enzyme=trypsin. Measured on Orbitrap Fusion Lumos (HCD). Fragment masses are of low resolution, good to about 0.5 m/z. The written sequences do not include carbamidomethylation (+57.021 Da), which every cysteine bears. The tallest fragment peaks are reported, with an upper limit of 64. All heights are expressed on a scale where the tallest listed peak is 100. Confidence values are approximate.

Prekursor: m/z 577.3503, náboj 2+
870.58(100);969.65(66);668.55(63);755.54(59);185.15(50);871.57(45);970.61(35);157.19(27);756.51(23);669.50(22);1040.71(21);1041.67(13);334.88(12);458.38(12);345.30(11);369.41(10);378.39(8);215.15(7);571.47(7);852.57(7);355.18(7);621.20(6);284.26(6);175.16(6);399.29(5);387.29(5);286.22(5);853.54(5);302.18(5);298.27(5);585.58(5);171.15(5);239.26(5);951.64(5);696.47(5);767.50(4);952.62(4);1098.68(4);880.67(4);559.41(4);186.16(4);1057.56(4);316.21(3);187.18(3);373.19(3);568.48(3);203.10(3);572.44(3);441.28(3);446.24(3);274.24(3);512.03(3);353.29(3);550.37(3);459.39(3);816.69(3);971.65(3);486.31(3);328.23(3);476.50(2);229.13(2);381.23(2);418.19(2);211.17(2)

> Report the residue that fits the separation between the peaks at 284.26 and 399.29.
The gap comes to 115.03. The residue that fits is aspartate (D), residue mass 115.03.

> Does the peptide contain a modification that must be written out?
Negative.

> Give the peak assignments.
175.16: y1 | 274.24: y2 | 345.30: y3 | 458.38: y4 | 571.47: y5 | 668.55: y6 | 334.88: y6²⁺ | 755.54: y7 | 378.39: y7²⁺ | 870.58: y8 | 969.65: y9 | 1040.71: y10 | 185.15: b2 | 284.26: b3 | 399.29: b4 | 486.31: b5 | 696.47: b7 | 880.67: b9 | 328.23: y3-NH3 | 369.41: y7-H2O²⁺ | 381.23: b4-H2O | 157.19: a2 or y1-H2O | 568.48: p-H2O²⁺ | 459.39: y4+i | 572.44: y5+i | 669.50: y6+i | 756.51: y7+i | 871.57: y8+i | 970.61: y9+i | 1041.67: y10+i

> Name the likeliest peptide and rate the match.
{"LAVDSPIIAVR": "secure, 99%"}

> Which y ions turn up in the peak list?
y1, y2, y3, y4, y5, y6, y7, y8, y9 and y10.

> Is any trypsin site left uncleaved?
There are none.

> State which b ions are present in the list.
b2, b3, b4, b5, b7 and b9.